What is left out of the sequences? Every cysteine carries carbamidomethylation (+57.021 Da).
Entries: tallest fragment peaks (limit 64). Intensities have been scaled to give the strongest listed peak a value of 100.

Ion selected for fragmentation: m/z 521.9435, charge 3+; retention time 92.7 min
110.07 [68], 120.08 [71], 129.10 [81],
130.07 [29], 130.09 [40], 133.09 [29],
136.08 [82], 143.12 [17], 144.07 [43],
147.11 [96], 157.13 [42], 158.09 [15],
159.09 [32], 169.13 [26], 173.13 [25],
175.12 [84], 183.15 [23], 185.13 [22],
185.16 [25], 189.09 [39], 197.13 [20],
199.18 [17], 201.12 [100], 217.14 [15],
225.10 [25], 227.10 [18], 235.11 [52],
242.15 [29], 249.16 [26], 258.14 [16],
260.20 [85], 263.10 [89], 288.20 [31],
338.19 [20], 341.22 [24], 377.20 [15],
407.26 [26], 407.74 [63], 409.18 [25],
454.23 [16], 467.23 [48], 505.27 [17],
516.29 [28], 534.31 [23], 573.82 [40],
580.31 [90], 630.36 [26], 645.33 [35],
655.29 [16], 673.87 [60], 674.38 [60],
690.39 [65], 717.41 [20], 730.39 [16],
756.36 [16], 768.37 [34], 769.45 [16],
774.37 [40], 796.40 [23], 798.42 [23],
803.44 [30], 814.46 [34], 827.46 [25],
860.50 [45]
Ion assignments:
175.12	y1 +R
516.29	y4 +NLN
645.33	y5 +E
774.37	y6 +E
225.10	b2 +SH
467.23	b4 +LE
580.31	b5 +L
158.09	y1-NH3
756.36	y6-H2O
730.39	y12-NH3^2
110.07	H immonium
ID: SHLELPLEENLNR
ID confidence: 0.99
PTMs: none
Formula: C67H110N20O23
Theoretical neutral mass: 1562.8053 Da
Error: +2.2 ppm
Protein match: Coiled-coil domain-containing protein 124 (Ccdc124, Q9D8X2)
Location: 117-129
Taxon: Mus musculus
Precursor neutral mass: 1562.809 Da

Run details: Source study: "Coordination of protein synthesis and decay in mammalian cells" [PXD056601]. The biological material was derived from Mus musculus. Protease used: trypsin. The instrument was Orbitrap Exploris 480, and the fragmentation method was HCD.